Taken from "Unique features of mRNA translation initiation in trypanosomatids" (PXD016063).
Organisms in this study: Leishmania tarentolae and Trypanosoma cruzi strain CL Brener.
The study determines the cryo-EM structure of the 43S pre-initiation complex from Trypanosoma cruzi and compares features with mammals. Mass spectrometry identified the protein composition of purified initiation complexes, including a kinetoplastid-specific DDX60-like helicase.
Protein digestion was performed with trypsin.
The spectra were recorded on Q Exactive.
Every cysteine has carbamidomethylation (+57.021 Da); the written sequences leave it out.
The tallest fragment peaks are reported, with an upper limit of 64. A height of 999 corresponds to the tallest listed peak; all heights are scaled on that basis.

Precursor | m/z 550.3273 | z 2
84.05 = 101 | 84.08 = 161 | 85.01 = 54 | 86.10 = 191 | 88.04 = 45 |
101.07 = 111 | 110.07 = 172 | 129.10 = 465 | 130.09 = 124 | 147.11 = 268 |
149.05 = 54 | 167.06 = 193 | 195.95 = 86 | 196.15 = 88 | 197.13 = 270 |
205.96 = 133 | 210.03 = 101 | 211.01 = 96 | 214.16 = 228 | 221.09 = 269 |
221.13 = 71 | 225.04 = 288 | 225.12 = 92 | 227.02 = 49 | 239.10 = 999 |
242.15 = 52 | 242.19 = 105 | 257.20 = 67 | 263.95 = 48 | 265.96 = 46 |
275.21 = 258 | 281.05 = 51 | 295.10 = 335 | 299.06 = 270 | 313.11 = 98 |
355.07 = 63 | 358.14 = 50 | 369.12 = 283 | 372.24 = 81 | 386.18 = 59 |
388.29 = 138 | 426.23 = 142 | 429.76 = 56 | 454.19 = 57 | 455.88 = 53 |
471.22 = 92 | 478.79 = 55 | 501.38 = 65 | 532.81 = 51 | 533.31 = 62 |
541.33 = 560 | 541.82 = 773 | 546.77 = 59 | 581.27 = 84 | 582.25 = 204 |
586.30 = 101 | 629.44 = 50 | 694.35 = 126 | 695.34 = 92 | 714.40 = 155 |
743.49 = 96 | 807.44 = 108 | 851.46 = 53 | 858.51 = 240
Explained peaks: 147.11 (y1 +K), 275.21 (y2 +K), 388.29 (y3 +L), 501.38 (y4 +I), 629.44 (y5 +Q), 743.49 (y6 +N), 372.24 (y6++), 858.51 (y7 +D), 429.76 (y7++), 242.15 (b2 +QL), 471.22 (b4 +DN), 129.10 (y1-H2O), 130.09 (y1-NH3), 257.20 (y2-H2O), 225.12 (b2-NH3), 454.19 (b4-NH3), 581.27 (b5-H2O), 582.25 (b5-NH3), 694.35 (b6-H2O), 695.34 (b6-NH3), 807.44 (b7-H2O), 101.07 (a1), 214.16 (a2), 541.33 (precursor-H2O++), 541.82 (precursor-NH3++), 242.19 (int. LK), 358.14 (int. DNQ), 84.05 (Q-NH3 immonium), 84.08 (K-NH3 immonium), 86.10 (L/I immonium), 88.04 (D immonium)
Ranked matches: {"QLDNQILKK": "confident"}
Chemical formula: C48H86N14O15
Calculated monoisotopic mass: 1098.6397 Da
Error: +0.3 ppm
Share of listed intensity explained: 51%
Backbone bonds with an ion: 7 of 8
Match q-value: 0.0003
Observed mass: 1098.640 Da